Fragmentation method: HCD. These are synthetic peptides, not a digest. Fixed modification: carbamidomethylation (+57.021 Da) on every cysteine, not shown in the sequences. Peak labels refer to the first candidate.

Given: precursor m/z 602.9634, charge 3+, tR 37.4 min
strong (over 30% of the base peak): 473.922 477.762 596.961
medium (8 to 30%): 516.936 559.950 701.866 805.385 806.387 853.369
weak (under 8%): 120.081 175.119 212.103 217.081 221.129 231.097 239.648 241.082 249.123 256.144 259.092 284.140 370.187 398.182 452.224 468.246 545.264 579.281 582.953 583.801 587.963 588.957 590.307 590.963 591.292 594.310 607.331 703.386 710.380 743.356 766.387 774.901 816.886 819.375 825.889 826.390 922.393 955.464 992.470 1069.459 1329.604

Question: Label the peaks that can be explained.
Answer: imm(F) = 120.081 | y1 = 175.119 | a2 = 231.097 | y3++ = 239.648 | b2-H2O = 241.082 | b2 = 259.092 | y11+++ = 473.922 | y7++ = 477.762 | y12+++ = 516.936 | y13+++ = 559.950 | y9++ = 583.801 | y4-NH3 = 590.307 | parent-H2O+++ = 596.961 | y4 = 607.331 | y11-NH3++ = 701.866 | y5-NH3 = 703.386 | y11++ = 710.380 | b12++ = 743.356 | y12-NH3++ = 766.387 | y12++ = 774.901 | b13++ = 816.886 | b7 = 853.369 | b8-H2O = 922.393 | b9-H2O = 1069.459 | b11 = 1329.604

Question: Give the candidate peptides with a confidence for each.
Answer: EEEPRPDSFLERFR
Posterior probability: 99%
Lower-ranked matches: none